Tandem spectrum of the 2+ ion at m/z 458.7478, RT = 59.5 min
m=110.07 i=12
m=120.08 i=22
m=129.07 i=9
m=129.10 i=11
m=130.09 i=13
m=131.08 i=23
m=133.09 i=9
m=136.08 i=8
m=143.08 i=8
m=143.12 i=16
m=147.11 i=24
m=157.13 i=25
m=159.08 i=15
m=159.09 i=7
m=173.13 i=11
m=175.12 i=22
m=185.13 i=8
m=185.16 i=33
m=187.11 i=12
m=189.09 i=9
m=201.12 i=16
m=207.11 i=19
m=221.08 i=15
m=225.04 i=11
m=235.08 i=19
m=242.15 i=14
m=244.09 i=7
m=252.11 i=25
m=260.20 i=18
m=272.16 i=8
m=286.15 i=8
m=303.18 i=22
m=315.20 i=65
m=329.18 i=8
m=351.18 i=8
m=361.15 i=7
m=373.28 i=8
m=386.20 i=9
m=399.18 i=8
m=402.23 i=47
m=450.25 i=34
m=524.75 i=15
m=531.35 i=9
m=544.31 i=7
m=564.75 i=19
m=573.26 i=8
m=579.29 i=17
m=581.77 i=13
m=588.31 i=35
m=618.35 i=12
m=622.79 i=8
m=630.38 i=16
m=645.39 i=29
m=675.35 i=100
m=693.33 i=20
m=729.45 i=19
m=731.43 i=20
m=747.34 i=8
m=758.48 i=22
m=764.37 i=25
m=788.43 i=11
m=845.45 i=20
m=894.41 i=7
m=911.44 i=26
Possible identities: {"AGLSWSPAK": "99%"}
Modifications: none
Elemental formula: C42H65N11O12
Calculated monoisotopic mass: 915.4814 Da
Precursor error: -0.4 ppm
Bond coverage: 7 of 8
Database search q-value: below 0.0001
From protein: FAD-binding domain-containing protein (CHLRE_02g096250v5, A0A2K3E1Z1)
Position in protein: 270-278
Organism: Chlamydomonas reinhardtii
Stretches of unproven order: P7-A8
Marked peaks: {"b2": 129.07, "y1-18": 129.10, "y1-17": 130.09, "y1": 147.11, "imm. W": 159.09, "y2-17": 201.12, "b3": 242.15, "y5-17^2+": 286.15, "y3": 315.20, "b4": 329.18, "int. SWS": 361.15, "y7-17^2+": 386.20, "y4": 402.23, "y5": 588.31, "y6": 675.35, "y7": 788.43, "y8": 845.45}

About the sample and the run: Species of origin: Chlamydomonas reinhardtii. Experimental condition: material: soluble secretome of mating gametes; extract: SDS-PAGE gel slice, tryptic digest. Enzyme used for proteolysis: trypsin. Acquired on Orbitrap Fusion.